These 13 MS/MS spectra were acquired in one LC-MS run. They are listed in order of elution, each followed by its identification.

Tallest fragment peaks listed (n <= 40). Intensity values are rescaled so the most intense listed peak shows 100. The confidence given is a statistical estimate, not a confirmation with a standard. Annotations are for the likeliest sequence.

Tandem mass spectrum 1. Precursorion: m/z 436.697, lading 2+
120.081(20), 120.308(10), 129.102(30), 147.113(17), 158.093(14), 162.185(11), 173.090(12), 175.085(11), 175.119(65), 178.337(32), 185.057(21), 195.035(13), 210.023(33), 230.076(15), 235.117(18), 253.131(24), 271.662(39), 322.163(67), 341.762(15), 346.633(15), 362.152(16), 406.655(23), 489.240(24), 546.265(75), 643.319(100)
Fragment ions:
158.09 y1-NH3
175.12 y1
230.08 b2
322.16 y6 2+
489.24 y4
546.27 y5
643.32 y6
Putative peptide: DNPGENAR, 0.98

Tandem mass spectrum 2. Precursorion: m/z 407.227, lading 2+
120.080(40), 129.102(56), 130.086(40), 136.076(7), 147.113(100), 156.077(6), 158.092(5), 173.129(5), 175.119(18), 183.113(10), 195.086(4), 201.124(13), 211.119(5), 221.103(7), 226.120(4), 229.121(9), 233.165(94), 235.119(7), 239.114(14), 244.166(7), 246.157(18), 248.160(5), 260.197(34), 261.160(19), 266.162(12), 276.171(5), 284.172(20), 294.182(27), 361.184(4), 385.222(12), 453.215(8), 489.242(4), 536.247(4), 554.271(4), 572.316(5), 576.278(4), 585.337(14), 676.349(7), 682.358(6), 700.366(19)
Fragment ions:
129.10 y1-H2O
130.09 y1-NH3
147.11 y1
201.12 a2
229.12 b2
266.16 y2-H2O
284.17 y2
385.22 y3
585.34 y5
682.36 y6-H2O
700.37 y6
Putative peptide: LDSLTHK, 0.98

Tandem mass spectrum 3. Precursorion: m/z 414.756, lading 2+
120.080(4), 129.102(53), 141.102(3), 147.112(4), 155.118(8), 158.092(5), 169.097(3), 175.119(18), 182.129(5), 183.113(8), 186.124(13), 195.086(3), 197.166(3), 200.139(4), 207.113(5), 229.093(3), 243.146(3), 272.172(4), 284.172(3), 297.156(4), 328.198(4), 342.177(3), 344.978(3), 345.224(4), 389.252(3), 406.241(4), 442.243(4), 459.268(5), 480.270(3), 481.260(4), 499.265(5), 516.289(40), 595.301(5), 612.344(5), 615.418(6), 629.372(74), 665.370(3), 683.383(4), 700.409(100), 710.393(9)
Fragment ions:
158.09 y1-NH3
175.12 y1
182.13 b2-H2O
183.11 b2-NH3
200.14 b2
229.09 internal GNG
328.20 y3-NH3
342.18 internal LGNG
345.22 y3
406.24 precursor-NH3 2+
442.24 y4-NH3
459.27 y4
499.27 y5-NH3
516.29 y5
612.34 y6-NH3
629.37 y6
683.38 y7-NH3
700.41 y7
Putative peptide: KALGNGLR, 0.99

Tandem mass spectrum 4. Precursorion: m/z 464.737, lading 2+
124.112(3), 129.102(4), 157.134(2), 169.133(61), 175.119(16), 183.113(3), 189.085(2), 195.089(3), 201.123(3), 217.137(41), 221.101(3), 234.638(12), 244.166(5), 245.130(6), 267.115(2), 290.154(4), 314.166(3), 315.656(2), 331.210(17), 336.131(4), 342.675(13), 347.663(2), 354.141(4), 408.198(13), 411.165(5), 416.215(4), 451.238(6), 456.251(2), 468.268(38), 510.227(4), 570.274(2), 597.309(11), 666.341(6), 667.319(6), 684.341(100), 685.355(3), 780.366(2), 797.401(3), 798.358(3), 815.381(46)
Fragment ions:
175.12 y1
195.09 internal HG
217.14 a2
234.64 y4 2+
245.13 b2
290.15 y5-H2O 2+
331.21 y3
336.13 internal SEH-H2O
342.68 y6 2+
354.14 internal SEH
408.20 y7 2+
411.17 internal SEHG
451.24 y4-NH3
468.27 y4
597.31 y5
666.34 y6-H2O
667.32 y6-NH3
684.34 y6
798.36 y7-NH3
815.38 y7
Putative peptide: LMSEHGVR, 0.99

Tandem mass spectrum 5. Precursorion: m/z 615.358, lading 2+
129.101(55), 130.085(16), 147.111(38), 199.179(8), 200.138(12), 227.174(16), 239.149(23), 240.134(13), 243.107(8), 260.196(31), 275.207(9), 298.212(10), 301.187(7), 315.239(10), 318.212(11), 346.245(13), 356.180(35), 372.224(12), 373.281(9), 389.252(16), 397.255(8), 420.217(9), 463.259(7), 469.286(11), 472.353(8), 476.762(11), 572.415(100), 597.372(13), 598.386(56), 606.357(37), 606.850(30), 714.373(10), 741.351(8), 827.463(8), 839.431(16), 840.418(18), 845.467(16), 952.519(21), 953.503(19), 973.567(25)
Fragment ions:
130.09 y1-NH3
147.11 y1
199.18 internal II-CO
227.17 internal II
239.15 b2-H2O
240.13 b2-NH3
260.20 y2
373.28 y3
420.22 b7-H2O 2+
472.35 y4
476.76 b8-H2O 2+
606.36 precursor-H2O 2+
606.85 precursor-NH3 2+
741.35 b6-NH3
827.46 y7-H2O
839.43 b7-H2O
840.42 b7-NH3
845.47 y7
952.52 b8-H2O
953.50 b8-NH3
973.57 y8
Putative peptide: QKKEEDVIIK, 0.99

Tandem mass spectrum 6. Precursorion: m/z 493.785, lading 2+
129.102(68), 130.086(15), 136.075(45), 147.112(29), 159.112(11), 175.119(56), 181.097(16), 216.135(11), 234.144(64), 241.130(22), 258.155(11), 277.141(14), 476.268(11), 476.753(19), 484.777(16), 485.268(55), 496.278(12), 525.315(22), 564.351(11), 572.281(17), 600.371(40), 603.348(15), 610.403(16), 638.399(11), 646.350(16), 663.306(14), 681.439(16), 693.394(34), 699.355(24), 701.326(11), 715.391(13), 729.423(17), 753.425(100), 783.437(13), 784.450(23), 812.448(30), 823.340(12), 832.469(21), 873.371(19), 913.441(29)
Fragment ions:
129.10 y1-H2O
130.09 y1-NH3
147.11 y1
216.14 y2-H2O
234.14 y2
241.13 b2-NH3
258.16 b2
484.78 precursor-H2O 2+
485.27 precursor-NH3 2+
496.28 internal PGLID
525.32 b5
610.40 a6
638.40 b6
753.43 b7
Putative peptide: TRPGLIDSK, 0.99

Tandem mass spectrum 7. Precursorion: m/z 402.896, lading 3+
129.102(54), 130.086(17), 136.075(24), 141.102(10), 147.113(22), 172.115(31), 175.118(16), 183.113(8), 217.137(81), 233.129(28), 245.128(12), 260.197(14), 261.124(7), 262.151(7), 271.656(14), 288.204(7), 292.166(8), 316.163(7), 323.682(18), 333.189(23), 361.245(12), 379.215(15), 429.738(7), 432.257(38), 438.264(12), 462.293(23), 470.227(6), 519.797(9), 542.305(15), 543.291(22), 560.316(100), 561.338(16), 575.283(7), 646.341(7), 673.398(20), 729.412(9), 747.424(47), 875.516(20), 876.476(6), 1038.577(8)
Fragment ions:
129.10 y1-H2O
130.09 y1-NH3
136.08 imm(Y)
141.10 a2
147.11 y1
260.20 y2
361.25 y3
379.22 y10 3+
438.26 y8 2+
462.29 y4
519.80 y9 2+
575.28 internal PYKGE
729.41 y7-H2O
747.42 y7
875.52 y8
1038.58 y9
Putative peptide: APYKGEVTTLK, 0.99
Probable co-eluting peptide: MIQVASR, 2+, precursor 402.72. Ions: y1 175.12, y2 262.15, y3 333.19, y4 432.26, y5 560.32, y6 673.40

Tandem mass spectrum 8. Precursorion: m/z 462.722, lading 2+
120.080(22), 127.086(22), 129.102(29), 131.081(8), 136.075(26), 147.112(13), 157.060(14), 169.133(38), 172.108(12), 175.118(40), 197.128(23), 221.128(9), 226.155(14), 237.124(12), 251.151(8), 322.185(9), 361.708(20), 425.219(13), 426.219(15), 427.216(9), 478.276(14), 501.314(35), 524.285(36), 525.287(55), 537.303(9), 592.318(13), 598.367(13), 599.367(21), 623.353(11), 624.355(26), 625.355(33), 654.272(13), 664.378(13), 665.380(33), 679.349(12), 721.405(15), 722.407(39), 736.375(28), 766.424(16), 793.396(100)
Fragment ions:
120.08 imm(F)
175.12 y1
322.19 y2
478.28 y4
592.32 y5
679.35 y6
736.38 y7
793.40 y8
Putative peptide: MGGSNGVFR, 0.99

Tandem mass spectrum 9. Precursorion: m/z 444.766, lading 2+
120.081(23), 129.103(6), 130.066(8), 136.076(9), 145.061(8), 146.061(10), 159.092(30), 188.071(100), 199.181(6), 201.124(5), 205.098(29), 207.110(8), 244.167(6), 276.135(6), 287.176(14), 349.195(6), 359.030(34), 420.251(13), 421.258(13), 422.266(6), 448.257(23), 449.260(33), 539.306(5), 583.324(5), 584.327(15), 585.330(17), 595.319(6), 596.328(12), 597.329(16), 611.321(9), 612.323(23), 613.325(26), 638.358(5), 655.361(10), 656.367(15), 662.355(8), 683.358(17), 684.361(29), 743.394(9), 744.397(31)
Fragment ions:
129.10 y1-H2O
199.18 a2
201.12 y2-NH3
349.20 y3
662.36 y6
Putative peptide: LIALEMAK, 0.90

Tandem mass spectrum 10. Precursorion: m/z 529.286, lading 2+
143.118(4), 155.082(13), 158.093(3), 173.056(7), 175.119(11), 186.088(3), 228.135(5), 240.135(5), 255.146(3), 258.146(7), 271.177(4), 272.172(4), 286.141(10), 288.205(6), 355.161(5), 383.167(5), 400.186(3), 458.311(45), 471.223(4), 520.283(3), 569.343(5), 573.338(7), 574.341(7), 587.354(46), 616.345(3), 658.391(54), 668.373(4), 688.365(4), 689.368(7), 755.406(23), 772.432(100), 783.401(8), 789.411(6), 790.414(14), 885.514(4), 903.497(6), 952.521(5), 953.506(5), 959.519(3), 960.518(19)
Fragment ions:
158.09 y1-NH3
173.06 b2
175.12 y1
186.09 internal NA
228.14 internal LN
258.15 a3
271.18 y2-NH3
286.14 b3
288.21 y2
400.19 b4
458.31 y4
471.22 b5
520.28 precursor-H2O 2+
569.34 y5-H2O
587.35 y5
658.39 y6
755.41 y7-NH3
772.43 y7
885.51 y8
Putative peptide: DGLNAEGLLR, 0.99

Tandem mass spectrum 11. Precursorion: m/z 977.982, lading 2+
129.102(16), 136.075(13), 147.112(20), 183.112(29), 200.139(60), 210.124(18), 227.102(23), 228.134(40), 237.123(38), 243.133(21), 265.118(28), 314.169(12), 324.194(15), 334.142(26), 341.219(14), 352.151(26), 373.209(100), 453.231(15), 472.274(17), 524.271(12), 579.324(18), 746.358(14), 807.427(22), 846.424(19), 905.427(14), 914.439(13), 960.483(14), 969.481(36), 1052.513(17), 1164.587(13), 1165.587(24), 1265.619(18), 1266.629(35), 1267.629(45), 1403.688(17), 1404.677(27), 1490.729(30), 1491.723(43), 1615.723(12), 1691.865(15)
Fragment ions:
129.10 y1-H2O
136.08 imm(Y)
147.11 y1
200.14 a2
210.12 b2-H2O
228.13 b2
314.17 internal IEA
324.19 b3-NH3
341.22 b3
373.21 y3
453.23 b4-NH3
472.27 y4
524.27 b5-NH3
905.43 y16-NH3 2+
960.48 b9
969.48 precursor-NH3 2+
Putative peptide: QVIEAFNASC[+57.0215]LSYVPEK, 0.90

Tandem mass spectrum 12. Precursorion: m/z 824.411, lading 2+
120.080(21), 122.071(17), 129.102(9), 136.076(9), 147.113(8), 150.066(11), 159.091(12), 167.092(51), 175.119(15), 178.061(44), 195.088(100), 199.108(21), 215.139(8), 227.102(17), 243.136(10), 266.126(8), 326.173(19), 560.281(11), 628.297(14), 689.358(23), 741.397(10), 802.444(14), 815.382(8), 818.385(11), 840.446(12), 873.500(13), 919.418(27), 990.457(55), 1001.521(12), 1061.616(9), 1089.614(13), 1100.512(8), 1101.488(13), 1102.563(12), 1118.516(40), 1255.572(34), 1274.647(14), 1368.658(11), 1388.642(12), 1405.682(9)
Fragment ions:
159.09 imm(W)
175.12 y1
215.14 a2
243.14 b2
802.44 y6
873.50 y7
1274.65 y11
1388.64 y12-NH3
1405.68 y12
Putative peptide: LEMGDTQALSLWQR, 0.90

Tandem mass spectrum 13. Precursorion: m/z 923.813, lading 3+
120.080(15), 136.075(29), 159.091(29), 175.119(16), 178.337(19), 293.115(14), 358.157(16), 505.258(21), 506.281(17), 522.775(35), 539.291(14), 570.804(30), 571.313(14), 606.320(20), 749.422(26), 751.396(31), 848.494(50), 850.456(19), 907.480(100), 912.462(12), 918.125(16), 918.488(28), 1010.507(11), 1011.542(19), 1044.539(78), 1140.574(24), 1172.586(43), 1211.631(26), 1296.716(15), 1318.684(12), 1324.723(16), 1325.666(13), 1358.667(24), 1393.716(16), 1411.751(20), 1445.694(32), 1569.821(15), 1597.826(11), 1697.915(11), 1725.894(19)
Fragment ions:
120.08 imm(F)
136.08 imm(Y)
159.09 imm(W)
175.12 y1
505.26 y5
506.28 b9 2+
522.78 y10 2+
539.29 b5
570.80 b10 2+
606.32 b11 2+
749.42 b7
751.40 y7
848.49 b8
850.46 y8
907.48 y9
918.13 precursor-NH3 3+
1011.54 b9
1044.54 y10
1172.59 y11
1211.63 b11
1296.72 a12
1324.72 b12
1358.67 y12
1393.72 b13-H2O
1411.75 b13
1445.69 y13
1597.83 b14
1725.89 b15
Putative peptide: RPEGVPLVYEALSWQHGVFVGAAMR, 0.99

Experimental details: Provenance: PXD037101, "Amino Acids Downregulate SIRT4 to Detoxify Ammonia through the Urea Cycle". The sample analysed here came from Mus musculus. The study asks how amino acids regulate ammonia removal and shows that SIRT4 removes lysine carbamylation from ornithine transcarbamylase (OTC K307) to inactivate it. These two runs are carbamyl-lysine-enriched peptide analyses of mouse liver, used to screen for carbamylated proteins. Sample details: material: liver; extract: carbamyl-lysine peptide immunoenrichment. Proteolysis: trypsin. Instrument: Orbitrap Fusion Lumos, HCD.